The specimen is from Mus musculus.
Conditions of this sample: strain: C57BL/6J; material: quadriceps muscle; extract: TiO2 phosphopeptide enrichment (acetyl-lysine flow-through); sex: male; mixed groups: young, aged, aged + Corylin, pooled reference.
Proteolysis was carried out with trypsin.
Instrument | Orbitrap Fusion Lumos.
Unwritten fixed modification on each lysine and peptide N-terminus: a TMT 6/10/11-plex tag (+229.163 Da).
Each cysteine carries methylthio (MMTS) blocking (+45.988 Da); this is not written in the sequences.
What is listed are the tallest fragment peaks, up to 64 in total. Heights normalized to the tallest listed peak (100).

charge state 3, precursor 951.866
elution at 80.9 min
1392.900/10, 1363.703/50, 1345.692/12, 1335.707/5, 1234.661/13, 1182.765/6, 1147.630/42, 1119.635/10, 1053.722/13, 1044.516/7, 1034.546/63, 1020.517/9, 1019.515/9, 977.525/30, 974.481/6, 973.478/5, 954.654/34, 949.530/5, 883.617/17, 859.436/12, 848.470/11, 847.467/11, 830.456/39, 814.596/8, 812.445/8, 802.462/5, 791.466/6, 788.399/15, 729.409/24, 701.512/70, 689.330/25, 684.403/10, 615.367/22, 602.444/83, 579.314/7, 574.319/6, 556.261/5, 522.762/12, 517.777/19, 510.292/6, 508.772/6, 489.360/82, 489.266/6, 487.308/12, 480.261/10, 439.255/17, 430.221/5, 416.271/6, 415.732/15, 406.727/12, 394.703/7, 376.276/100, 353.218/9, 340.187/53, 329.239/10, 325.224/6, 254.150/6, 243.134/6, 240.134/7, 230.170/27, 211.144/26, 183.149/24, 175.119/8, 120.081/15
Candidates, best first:
1. VSAQNTFGISEPLEVAS(ph)IVIIK [very strong, 99%]
Modifications: phosphorylation on S17 | Molecular formula: C121[13C]8H216N27[15N]2O40P | Cleavages seen: 16 of 21 | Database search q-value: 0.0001 | Stretches of unproven order: P12-S17
Fragment assignments:
| m/z | ion |
|---|---|
| 376.276 | y1 |
| 489.360 | y2 |
| 602.444 | y3 |
| 701.512 | y4 |
| 814.596 | y5 |
| 329.239 | b1 |
| 416.271 | b2 |
| 487.308 | b3 |
| 615.367 | b4 |
| 729.409 | b5 |
| 830.456 | b6 |
| 977.525 | b7 |
| 1034.546 | b8 |
| 1147.630 | b9 |
| 1234.661 | b10 |
| 1363.703 | b11 |
| 883.617 | y6-H3PO4 |
| 954.654 | y7-H3PO4 |
| 1053.722 | y8-H3PO4 |
| 1182.765 | y9-H3PO4 |
| 1392.900 | y11-H3PO4 |
| 812.445 | b6-H2O |
| 1345.692 | b11-H2O |
| 802.462 | a6 |
| 949.530 | a7 |
| 1119.635 | a9 |
| 1335.707 | a11 |
| 183.149 | internal-PL-CO |
| 211.144 | internal-PL |
| 243.134 | internal-LE |
| 340.187 | internal-EPL |
| 439.255 | internal-PLEV |
| 510.292 | internal-PLEVA |
| 120.081 | immonium F |
| 230.170 | intact tag |